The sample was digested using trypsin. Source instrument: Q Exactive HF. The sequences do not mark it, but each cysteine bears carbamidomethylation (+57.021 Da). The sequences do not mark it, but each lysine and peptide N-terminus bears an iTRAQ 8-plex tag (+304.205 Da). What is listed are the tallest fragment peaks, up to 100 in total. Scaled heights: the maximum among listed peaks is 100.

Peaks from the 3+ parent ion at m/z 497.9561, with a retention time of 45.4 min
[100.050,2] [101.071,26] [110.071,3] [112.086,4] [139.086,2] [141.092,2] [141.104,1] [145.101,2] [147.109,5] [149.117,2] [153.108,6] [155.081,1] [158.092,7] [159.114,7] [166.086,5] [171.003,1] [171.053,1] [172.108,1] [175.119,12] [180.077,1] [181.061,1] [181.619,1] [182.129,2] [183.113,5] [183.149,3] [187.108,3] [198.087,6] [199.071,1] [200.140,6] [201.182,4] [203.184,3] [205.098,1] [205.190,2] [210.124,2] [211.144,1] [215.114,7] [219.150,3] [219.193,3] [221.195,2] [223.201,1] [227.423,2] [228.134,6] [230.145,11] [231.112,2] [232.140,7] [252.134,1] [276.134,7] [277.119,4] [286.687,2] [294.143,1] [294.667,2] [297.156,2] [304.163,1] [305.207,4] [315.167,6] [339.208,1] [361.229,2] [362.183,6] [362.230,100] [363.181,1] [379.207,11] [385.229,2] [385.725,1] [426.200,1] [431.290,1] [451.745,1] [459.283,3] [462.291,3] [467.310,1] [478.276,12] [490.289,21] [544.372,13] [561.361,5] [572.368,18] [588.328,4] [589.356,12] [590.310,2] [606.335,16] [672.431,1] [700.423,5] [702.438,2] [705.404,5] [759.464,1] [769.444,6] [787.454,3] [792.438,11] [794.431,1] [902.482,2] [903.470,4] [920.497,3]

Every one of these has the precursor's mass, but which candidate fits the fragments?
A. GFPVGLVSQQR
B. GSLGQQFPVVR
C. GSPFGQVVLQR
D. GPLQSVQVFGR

D.

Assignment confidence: 0.99
Fragment matches: 101.071 (imm Q); 112.086 (imm R-NH3); 158.092 (y1-NH3+); 159.114 (int(SV-CO)); 175.119 (y1+); 183.149 (int(PL-CO)); 187.108 (int(SV)); 200.140 (int(VQ-CO)); 205.098 (int(FG)); 211.144 (int(PL)); 215.114 (y2-NH3+); 228.134 (int(VQ)); 232.140 (y2+); 297.156 (int(QSV-H2O)); 304.163 (int(VFG)); 315.167 (int(QSV)); 362.183 (y3-NH3+); 362.230 (b1+); 379.207 (y3+); 431.290 (a2+); 451.745 (y8-H2O++); 459.283 (b2+); 478.276 (y4+); 544.372 (a3+); 572.368 (b3+); 606.335 (y5+); 672.431 (a4+); 700.423 (b4+); 705.404 (y6+); 759.464 (a5+); 769.444 (b5-H2O+); 787.454 (b5+); 792.438 (y7+); 902.482 (y8-H2O+); 903.470 (y8-NH3+); 920.497 (y8+)